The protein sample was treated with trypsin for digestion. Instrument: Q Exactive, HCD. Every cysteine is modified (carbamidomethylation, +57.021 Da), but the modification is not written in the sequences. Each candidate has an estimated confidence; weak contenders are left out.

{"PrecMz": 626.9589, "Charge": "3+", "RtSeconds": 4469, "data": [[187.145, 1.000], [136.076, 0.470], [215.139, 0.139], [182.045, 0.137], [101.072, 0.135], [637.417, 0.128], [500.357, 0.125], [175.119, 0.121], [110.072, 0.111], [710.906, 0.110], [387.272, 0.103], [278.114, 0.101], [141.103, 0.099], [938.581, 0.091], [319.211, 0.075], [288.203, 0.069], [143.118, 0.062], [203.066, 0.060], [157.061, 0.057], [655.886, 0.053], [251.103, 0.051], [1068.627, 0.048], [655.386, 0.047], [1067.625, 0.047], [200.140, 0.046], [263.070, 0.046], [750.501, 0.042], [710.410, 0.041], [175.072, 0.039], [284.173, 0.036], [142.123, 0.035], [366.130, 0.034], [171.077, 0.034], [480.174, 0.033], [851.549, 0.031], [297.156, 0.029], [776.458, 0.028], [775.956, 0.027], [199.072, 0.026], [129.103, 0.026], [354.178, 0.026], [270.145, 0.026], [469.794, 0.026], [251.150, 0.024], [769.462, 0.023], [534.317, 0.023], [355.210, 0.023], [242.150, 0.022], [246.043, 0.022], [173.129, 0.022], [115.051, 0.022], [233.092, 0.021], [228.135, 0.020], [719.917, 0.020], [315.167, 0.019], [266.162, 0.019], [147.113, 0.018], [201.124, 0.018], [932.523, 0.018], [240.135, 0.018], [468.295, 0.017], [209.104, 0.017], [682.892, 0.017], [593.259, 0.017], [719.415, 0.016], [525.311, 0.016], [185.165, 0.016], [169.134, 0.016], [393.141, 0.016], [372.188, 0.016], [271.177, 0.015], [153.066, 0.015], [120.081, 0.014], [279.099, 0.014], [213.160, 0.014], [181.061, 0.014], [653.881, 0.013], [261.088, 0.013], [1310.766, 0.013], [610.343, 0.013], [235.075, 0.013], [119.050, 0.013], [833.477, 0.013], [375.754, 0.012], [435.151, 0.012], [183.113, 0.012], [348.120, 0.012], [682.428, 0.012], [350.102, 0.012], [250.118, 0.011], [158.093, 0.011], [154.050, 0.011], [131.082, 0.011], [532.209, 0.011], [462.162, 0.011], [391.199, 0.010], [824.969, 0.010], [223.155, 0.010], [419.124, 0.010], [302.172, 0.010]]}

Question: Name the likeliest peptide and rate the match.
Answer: DM(+15.99)SSIYSM(+15.99)YSTLLAHK, 99%

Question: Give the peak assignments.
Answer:
m/z 147.11: y1+
m/z 284.17: y2+
m/z 355.21: y3+
m/z 468.30: y4+
m/z 682.43: y6+
m/z 769.46: y7+
m/z 932.52: y8+
m/z 263.07: b2+
m/z 350.10: b3+
m/z 129.10: y1-H2O+
m/z 266.16: y2-H2O+
m/z 199.07: b2-CH4SO+
m/z 419.12: b4-H2O+
m/z 532.21: b5-H2O+
m/z 235.08: a2+
m/z 110.07: immonium H
m/z 136.08: immonium Y